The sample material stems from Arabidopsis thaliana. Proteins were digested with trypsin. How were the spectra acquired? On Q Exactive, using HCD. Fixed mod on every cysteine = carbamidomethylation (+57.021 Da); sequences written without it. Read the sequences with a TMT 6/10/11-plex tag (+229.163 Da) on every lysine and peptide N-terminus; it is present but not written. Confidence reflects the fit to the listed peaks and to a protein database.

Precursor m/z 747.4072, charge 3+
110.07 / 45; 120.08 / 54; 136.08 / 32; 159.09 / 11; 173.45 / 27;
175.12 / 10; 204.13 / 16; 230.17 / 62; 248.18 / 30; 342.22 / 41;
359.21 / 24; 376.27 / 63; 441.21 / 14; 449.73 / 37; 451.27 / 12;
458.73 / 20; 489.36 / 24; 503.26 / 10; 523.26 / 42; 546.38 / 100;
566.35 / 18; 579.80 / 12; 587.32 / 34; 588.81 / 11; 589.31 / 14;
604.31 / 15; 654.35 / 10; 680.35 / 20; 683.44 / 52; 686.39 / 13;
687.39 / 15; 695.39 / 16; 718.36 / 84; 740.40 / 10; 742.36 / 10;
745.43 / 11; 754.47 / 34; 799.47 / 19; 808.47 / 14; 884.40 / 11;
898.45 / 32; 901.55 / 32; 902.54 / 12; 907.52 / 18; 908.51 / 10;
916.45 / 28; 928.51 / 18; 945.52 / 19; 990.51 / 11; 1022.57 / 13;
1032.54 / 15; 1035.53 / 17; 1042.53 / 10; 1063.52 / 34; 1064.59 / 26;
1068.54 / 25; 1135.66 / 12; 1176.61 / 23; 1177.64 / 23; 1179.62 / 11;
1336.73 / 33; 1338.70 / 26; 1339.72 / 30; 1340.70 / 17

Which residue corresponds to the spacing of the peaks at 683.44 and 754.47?
The residue mass of alanine (A) is 71.04, which matches the gap of 71.03.

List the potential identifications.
{"EGSTNPTFLYFAHGLK": "99%"}

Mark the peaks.
376.27 = y1 | 489.36 = y2 | 546.38 = y3 | 683.44 = y4 | 342.22 = y4^2+ | 754.47 = y5 | 901.55 = y6 | 451.27 = y6^2+ | 359.21 = b1 | 503.26 = b3 | 604.31 = b4 | 718.36 = b5 | 916.45 = b7 | 1063.52 = b8 | 1176.61 = b9 | 898.45 = b7-H2O | 1035.53 = a8 | 110.07 = imm. H | 120.08 = imm. F | 136.08 = imm. Y | 230.17 = whole tag

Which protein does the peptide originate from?
Translationally-controlled tumor protein 1 (TCTP1, P31265), residues 149 to 164; number of other genes with the same peptide: 1.